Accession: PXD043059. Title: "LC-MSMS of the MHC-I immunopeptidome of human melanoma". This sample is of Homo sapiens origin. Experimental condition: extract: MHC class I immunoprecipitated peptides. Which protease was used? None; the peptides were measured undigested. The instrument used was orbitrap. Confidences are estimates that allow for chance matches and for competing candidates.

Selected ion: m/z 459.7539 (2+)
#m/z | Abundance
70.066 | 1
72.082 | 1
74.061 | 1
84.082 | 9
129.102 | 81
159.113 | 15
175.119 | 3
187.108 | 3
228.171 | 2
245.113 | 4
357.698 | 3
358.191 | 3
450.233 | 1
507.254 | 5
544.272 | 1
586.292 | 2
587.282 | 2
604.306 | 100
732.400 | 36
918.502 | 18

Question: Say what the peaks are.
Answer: {"175.119": "y1 +R", "450.233": "y4 +SST", "507.254": "y5 +G", "604.306": "y6 +P", "732.400": "y7 +K", "187.108": "b2 +SV", "586.292": "y6-H2O", "587.282": "y6-NH3", "357.698": "y7-H2O 2+", "358.191": "y7-NH3 2+", "159.113": "a2", "918.502": "precursor", "228.171": "int. VK", "70.066": "imm P", "72.082": "imm V", "74.061": "imm T", "84.082": "imm K-NH3"}

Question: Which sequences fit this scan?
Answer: {"SVKPGSSTR": "99%"}

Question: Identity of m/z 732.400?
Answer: m/z 732.400: y7, the last 7 residues (KPGSSTR), charge 1+.

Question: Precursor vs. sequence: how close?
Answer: Theory gives m/z 459.7538; the error is then +0.2 ppm.